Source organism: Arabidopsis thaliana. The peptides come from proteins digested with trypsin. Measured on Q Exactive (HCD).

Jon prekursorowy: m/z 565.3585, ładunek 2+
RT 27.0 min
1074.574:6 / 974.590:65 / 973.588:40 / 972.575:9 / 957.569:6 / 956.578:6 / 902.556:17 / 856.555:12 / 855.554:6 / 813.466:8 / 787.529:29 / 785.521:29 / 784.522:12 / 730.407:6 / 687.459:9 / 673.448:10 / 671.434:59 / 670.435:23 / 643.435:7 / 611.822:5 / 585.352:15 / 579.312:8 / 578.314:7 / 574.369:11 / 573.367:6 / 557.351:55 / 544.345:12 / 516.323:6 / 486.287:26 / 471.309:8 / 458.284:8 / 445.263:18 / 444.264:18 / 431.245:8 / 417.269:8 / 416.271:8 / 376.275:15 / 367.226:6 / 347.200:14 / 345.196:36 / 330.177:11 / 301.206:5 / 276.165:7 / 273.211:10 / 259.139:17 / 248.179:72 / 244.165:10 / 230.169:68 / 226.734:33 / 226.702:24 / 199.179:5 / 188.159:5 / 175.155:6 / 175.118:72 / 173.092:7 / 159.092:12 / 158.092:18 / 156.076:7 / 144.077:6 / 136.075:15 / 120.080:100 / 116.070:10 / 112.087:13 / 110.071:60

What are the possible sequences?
{"(tmt)-DVILIATR": "99%"}

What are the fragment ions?
ion	m/z
y1	175.118
tag ion	230.169
b3	557.351
b1	345.196
y7	785.521
b4	670.435
y1-NH3	158.092
b2	444.264
y2-NH3	259.139
y3	347.200
imm. R-NH3	112.087
y3-NH3	330.177
a2	416.271
y2	276.165
y5	573.367

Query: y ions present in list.
y1, y2, y3, y5 and y7.